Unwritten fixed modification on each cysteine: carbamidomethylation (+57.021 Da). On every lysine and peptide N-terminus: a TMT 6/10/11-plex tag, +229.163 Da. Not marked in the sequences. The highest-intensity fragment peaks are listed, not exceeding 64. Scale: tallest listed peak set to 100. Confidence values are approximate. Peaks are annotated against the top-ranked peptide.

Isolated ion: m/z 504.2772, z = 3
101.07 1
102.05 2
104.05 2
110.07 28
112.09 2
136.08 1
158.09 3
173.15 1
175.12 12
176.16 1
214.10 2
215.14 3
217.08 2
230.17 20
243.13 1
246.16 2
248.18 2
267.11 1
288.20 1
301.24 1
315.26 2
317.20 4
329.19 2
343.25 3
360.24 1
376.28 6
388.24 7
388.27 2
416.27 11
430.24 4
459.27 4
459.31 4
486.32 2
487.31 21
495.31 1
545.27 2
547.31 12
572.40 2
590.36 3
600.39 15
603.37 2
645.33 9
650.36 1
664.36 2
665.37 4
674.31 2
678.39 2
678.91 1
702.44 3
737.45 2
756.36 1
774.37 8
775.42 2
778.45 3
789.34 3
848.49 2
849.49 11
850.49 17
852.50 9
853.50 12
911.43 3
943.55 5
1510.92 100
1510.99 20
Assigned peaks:
175.12: y1
288.20: y2
459.27: y4
645.33: y6
774.37: y7
911.43: y8
317.20: b1
388.24: b2
487.31: b3
600.39: b4
737.45: b5
158.09: y1-NH3
756.36: y7-H2O
848.49: b6-H2O
360.24: a2
459.31: a3
572.40: a4
102.05: immonium E
110.07: immonium H
112.09: immonium R-NH3
230.17: intact tag
Leading candidate: SAVLHEGEGNIR
Certainty: confident, 99%
Other contenders: -
Modified residues: only the fixed ones
Intensity explained: 36%
Bonds covered: 9 of 11
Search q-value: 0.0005
Protein: Vacuolar protein sorting-associated protein 41 homolog (VPS41, P49754)
Residues: 164-175
Organism: Homo sapiens
Observed mass: 1509.810 Da
Order not shown by the fragments: G7-E8, G9-N10

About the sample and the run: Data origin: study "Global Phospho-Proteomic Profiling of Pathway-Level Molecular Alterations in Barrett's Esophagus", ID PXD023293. Taxon: Homo sapiens. Experimental condition: material: esophageal biopsy; multiplexed: Barrett's esophagus, paired adjacent normal and non-Barrett's control biopsies. Protease used: trypsin. The experiment used Q Exactive HF-X as its mass spectrometer. Charge deconvolution was applied to those fragments whose charge was readable.